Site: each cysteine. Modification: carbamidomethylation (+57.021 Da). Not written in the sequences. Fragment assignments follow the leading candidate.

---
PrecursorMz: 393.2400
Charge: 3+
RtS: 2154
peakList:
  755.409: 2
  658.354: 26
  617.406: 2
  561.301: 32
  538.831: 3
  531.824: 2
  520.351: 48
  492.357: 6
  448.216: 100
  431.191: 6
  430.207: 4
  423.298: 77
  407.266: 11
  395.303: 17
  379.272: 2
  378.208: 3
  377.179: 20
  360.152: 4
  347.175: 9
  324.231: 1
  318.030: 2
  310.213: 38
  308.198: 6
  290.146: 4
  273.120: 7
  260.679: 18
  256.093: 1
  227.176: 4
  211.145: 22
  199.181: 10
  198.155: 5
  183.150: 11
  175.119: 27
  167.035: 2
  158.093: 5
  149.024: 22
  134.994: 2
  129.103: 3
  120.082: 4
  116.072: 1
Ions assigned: y1 175.12 | y2 290.15 | y3 377.18 | y4 448.22 | y5 561.30 | y6 658.35 | y7 755.41 | y7++ 378.21 | b2 211.15 | b3 310.21 | b4 423.30 | b5 520.35 | b6 617.41 | y1-NH3 158.09 | y2-NH3 273.12 | y3-NH3 360.15 | y4-H2O 430.21 | y4-NH3 431.19 | y10-H2O++ 531.82 | a2 183.15 | a4 395.30 | a5 492.36 | internal IPP 308.20 | internal VIPP 407.27
First choice: PLVIPPIASDR
Confidence: probable, 90%
Alternatives: n/a
Mods: none; Mass error: +9.8 ppm; Residues whose order the peaks leave open: P1-L2

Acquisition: Sample organism: Homo sapiens. The protein sample was treated with trypsin for digestion. Tandem mass spectra were obtained by HCD.